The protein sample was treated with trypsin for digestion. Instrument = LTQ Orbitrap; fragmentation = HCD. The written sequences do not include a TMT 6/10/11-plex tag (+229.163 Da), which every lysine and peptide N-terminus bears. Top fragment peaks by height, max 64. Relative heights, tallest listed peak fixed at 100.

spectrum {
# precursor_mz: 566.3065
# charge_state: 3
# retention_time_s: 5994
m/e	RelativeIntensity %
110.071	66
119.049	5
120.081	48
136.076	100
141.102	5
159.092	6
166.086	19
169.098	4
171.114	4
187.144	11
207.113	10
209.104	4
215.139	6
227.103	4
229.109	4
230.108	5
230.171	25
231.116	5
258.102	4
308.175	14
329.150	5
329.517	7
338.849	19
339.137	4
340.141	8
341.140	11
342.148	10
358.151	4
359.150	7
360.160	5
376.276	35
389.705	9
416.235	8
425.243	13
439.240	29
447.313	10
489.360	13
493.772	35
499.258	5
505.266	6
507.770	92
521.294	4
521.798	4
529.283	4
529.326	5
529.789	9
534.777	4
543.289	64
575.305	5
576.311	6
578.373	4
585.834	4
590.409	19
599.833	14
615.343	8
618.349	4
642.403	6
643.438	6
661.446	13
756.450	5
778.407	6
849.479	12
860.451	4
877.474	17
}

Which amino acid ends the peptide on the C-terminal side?
Phenylalanine, symbol F.

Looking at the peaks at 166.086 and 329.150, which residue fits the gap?
Gap 163.064: tyrosine (Y), residue mass 163.063.

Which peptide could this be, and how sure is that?
RNDYVHALVAYF (very strong, 99%)

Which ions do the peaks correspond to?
{"110.071": "imm H", "120.081": "imm F", "136.076": "imm Y", "166.086": "y1", "171.114": "VA internal", "209.104": "HA internal", "230.171": "whole tag", "308.175": "b3^2", "329.150": "y2", "389.705": "b4^2", "439.240": "b5^2", "499.258": "y4", "507.770": "b6^2", "534.777": "b7-NH3^2", "543.289": "b7^2", "599.833": "b8^2", "615.343": "b3", "778.407": "b4", "849.479": "a5", "860.451": "b5-NH3", "877.474": "b5"}

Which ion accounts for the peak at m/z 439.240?
The peak at m/z 439.240 is assigned to b5^2, which represents the first 5 residues (RNDYV), charge 2+.

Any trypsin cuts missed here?
Yes, 1; the enzyme did not cut after R1.